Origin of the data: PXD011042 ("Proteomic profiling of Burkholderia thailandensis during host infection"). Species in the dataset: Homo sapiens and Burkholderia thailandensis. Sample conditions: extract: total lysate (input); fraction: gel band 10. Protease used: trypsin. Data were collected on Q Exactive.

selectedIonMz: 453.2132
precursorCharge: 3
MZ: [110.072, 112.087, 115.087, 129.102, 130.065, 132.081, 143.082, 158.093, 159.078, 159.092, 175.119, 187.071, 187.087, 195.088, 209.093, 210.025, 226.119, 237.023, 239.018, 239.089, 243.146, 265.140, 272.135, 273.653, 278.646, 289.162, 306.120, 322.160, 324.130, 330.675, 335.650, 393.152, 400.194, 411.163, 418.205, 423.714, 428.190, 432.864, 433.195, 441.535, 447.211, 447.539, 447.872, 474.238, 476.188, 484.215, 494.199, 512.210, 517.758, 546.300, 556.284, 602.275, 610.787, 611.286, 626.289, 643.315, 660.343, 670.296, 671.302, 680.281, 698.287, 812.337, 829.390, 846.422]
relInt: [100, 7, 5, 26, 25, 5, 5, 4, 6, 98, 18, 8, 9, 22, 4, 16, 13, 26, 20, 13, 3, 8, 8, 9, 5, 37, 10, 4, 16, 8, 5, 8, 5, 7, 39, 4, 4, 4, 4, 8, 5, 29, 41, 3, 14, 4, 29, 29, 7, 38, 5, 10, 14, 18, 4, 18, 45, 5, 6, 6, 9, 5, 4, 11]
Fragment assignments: 175.119 [y(1)]; 289.162 [y(2)]; 418.205 [y(3)]; 546.300 [y(4)]; 273.653 [y(4)++]; 660.343 [y(5)]; 330.675 [y(5)++]; 846.422 [y(6)]; 423.714 [y(6)++]; 474.238 [y(7)++]; 517.758 [y(8)++]; 610.787 [y(10)++]; 195.088 [b(2)]; 324.130 [b(3)]; 411.163 [b(4)]; 512.210 [b(5)]; 698.287 [b(6)]; 812.337 [b(7)]; 158.093 [y(1)-NH3]; 272.135 [y(2)-NH3]; 400.194 [y(3)-H2O]; 265.140 [y(4)-NH3++]; 643.315 [y(5)-NH3]; 322.160 [y(5)-NH3++]; 829.390 [y(6)-NH3]; 602.275 [y(10)-NH3++]; 306.120 [b(3)-H2O]; 393.152 [b(4)-H2O]; 494.199 [b(5)-H2O]; 680.281 [b(6)-H2O]; 484.215 [a(5)]; 670.296 [a(6)]; 447.211 [prec-H2O+++]; 447.539 [prec-NH3+++]; 159.078 [int GE-CO]; 187.071 [int GE]; 243.146 [int NK]; 110.072 [imm. H]; 112.087 [imm. R-NH3]; 159.092 [imm. W]; 447.872 [prec-NH3+++ M+1]; 611.286 [y(10)++ M+1]
Ranked matches:
#1 HGESTWNKENR	very high
PTMs: none | Formula: C56H84N20O20 | Precursor error: +0.5 ppm | Share of listed intensity explained: 77% | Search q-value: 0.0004 | Taxon: Burkholderia thailandensis | Observed mass: 1356.618 Da | Residues whose order the peaks leave open: none